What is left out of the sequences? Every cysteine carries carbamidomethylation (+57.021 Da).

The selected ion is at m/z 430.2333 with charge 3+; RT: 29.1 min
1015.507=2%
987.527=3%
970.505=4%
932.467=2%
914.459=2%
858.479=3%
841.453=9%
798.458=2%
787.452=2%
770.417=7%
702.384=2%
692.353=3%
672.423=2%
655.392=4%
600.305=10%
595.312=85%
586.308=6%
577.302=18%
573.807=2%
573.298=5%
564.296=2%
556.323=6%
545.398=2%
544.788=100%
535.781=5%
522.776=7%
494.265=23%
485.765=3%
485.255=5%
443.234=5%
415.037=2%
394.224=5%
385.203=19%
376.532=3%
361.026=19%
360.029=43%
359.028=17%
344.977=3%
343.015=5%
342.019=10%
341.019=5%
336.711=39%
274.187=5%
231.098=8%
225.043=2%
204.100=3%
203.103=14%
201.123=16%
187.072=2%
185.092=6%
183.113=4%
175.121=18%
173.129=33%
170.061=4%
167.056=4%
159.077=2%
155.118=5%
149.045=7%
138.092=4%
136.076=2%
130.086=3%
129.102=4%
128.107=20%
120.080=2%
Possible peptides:
#1 VTTEADVLRER, 99%
Modifications: none
Matched intensity: 61%
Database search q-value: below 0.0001
Precursor neutral mass: 1287.678 Da
Order taken from the database: V7-E10
Peak identities: 544.788 -> y(9)++; 595.312 -> y(10)++; 336.711 -> y(5)++; 173.129 -> a(2)+; 494.265 -> y(8)++; 175.121 -> y(1)+; 201.123 -> b(2)+; 203.103 -> internal-TT; 841.453 -> y(7)-NH3+; 231.098 -> internal-TE; 770.417 -> y(6)-NH3+; 556.323 -> y(4)-NH3+; 185.092 -> internal-TT-H2O; 586.308 -> y(10)-H2O++; 443.234 -> y(3)-NH3+; 485.255 -> y(8)-H2O++; 394.224 -> y(6)++; 535.781 -> y(9)-H2O++; 183.113 -> b(2)-H2O+; 655.392 -> y(5)-NH3+; 858.479 -> y(7)+; 987.527 -> y(8)+; 187.072 -> internal-AD; 159.077 -> internal-AD-CO

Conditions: The sample comes from Dicentrarchus labrax. Conditions of this sample: material: blood serum. Digestion protease: trypsin. Instrument | Orbitrap Exploris 480.